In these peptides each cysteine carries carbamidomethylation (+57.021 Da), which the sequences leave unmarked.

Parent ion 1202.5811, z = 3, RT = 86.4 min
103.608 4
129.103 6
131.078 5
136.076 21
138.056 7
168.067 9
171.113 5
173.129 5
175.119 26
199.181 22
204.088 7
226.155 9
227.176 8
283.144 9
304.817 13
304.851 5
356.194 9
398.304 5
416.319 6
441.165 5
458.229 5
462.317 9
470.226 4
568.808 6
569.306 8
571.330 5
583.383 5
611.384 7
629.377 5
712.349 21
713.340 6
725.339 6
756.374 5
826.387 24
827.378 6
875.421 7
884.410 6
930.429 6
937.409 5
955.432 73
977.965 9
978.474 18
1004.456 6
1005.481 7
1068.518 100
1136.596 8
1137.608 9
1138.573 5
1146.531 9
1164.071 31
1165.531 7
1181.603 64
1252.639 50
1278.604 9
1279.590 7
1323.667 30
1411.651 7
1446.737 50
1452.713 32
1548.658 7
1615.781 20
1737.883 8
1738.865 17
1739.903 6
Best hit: LLGGQTSYQSAGDPKEDELYEAAIIETNCIYR via the M+1 peak
Probability correct: 0.90
PTMs: only the fixed ones | Elemental formula: C156H242N40O56S | Monoisotopic mass: 3603.7039 Da | Share of listed intensity explained: 65% | Bonds covered: 12 of 31 | Measured neutral mass: 3604.721 Da (M+1 peak)
Annotated peaks:
- 136.076: imm(Y)
- 171.113: internal LG
- 175.119: y1
- 199.181: a2
- 226.155: internal PK
- 227.176: b2
- 356.194: internal LGGQ
- 458.229: internal IETN
- 470.226: internal DPKE
- 712.349: internal PKEDEL
- 725.339: y5
- 826.387: y6
- 930.429: b18-17^2
- 955.432: y7
- 977.965: y16-18^2
- 978.474: y16-18^2+i
- 1068.518: y8
- 1164.071: y19^2
- 1181.603: y9
- 1252.639: y10
- 1278.604: b13
- 1323.667: y11
- 1452.713: y12
- 1615.781: y13

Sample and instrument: Sample from Homo sapiens. Conditions of this sample: material: liver tissue; method: LC-MS/MS, Q Exactive HF. Protein digestion was performed with trypsin. Ion dissociation was performed by HCD.